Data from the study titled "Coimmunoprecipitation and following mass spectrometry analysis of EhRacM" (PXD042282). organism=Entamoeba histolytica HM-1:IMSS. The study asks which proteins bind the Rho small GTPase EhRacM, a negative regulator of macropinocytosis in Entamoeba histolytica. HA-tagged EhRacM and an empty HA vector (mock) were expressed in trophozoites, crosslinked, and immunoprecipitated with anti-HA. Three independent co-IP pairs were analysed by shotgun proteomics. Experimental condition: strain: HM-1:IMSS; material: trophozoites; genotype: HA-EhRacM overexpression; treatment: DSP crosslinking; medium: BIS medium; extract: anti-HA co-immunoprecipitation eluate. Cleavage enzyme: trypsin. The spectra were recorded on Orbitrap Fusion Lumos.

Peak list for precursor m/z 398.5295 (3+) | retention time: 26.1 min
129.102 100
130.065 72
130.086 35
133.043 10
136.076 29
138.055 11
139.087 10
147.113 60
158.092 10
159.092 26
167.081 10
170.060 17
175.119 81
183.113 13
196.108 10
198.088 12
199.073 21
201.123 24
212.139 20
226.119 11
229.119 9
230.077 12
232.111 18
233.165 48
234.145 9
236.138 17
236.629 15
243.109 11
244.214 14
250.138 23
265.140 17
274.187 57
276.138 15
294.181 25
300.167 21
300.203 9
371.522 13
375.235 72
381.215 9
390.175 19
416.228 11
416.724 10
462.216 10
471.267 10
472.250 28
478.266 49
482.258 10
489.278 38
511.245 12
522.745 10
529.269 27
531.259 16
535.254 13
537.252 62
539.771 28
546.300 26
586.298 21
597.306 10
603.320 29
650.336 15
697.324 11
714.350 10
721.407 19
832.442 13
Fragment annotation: 158.092 y1-NH3, 159.092 immonium W, 175.119 y1, 212.139 b2-CH4SO, 236.138 y4-H2O++, 236.629 y4-NH3++, 265.140 y5-NH3++, 274.187 y2, 276.138 b2, 375.235 y3, 462.216 b3, 471.267 y4-H2O, 472.250 y4-NH3, 489.278 y4, 529.269 y5-NH3, 546.300 y5, 586.298 y6-NH3, 603.320 y6, 714.350 y7-H2O
Peptide call: M(+15.99)KWEGGNTVR [0.99]
Calculated mass: 1192.5659 Da
Matched intensity: 35%
Cleavages seen: 8 of 9
Protein: Alpha-1,4 glucan phosphorylase (EHI_096830, C4LWJ2)
Protein's organism: Entamoeba histolytica